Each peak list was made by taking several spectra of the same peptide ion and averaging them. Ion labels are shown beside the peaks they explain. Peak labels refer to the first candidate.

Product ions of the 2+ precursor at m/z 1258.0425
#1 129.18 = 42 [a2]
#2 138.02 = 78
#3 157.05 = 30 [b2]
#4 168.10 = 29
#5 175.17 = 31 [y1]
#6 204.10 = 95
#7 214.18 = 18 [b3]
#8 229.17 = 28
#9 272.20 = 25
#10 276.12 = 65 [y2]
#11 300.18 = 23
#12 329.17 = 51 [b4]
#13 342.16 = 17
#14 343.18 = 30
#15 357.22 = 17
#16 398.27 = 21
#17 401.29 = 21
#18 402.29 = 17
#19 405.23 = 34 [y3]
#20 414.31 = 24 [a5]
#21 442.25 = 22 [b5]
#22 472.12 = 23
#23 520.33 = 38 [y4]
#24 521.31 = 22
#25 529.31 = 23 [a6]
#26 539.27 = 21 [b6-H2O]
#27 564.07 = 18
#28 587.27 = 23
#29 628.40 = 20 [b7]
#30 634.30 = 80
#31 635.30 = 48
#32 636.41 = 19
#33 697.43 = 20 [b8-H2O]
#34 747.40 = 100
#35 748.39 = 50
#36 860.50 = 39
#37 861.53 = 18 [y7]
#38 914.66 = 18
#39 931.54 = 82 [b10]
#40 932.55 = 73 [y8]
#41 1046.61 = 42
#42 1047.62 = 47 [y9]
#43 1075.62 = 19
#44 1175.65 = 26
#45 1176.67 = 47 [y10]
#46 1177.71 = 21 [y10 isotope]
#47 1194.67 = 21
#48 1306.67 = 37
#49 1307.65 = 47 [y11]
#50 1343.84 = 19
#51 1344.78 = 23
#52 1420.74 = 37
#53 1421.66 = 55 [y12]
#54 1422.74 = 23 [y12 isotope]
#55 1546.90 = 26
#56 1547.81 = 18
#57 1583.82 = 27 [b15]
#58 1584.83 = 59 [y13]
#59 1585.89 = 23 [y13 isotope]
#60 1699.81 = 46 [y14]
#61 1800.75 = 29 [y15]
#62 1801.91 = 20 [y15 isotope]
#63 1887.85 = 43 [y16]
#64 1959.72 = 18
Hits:
1. GVGDIDASTDYNMEDALLN[Deamidated]DETR (0.80)
2. GVGDIDASTDYN[Deamidated]MEDALLNDETR (0.20)

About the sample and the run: The sample comes from Zea mays. Dissociation method: HCD. Fragment tolerance: 0.5 m/z.